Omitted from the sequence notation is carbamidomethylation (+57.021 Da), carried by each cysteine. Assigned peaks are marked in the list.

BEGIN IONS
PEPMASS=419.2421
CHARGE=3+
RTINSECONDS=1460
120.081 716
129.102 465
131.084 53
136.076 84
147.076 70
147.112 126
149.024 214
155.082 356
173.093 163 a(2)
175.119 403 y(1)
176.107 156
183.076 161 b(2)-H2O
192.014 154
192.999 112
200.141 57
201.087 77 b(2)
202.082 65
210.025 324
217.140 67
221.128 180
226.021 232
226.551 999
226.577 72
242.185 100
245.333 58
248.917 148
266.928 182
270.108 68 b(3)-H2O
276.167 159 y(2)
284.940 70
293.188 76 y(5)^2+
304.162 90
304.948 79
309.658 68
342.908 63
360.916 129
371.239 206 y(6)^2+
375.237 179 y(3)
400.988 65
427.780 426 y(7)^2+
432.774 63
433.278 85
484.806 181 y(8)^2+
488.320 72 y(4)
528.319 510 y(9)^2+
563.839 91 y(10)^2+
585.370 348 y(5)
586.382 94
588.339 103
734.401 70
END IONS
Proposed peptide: EASNLRPLVTR
Confidence: high, 99%
Elemental formula: C53H94N18O17; Precursor mass error: +0.0 ppm; Intensity explained: 34%; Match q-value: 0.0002; Observed mass: 1254.704 Da; Order taken from the database: none

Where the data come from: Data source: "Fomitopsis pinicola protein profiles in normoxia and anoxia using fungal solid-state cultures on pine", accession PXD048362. Biological source: Fomitopsis pinicola. Digestion protease: trypsin. Instrument of acquisition: Orbitrap Exploris 480.